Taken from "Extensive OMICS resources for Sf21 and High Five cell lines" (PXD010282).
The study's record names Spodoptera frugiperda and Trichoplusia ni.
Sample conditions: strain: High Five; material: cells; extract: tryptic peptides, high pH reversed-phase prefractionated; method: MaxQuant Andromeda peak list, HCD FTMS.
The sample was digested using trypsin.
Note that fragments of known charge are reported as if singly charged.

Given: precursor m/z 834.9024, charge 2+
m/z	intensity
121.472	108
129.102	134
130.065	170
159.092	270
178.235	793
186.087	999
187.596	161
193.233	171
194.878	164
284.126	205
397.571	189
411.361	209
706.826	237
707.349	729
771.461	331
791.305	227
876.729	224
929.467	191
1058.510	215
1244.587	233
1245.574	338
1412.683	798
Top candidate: GQAPADAEANFLEHAK [highly likely]
Mods: none | Theoretical neutral mass: 1667.7903 Da | Error: -0.1 ppm | Share of listed intensity explained: 39% | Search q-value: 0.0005 | Source protein: protein-tyrosine-phosphatase (LOC113498538, A0A7E5W1I4) | Location: 206-221 | Species: Trichoplusia ni
Marked peaks:
mz,ion
129.10,y1-H2O
186.09,b2
284.13,PAD internal
929.47,y8
1058.51,y9
1244.59,y11
1412.68,y13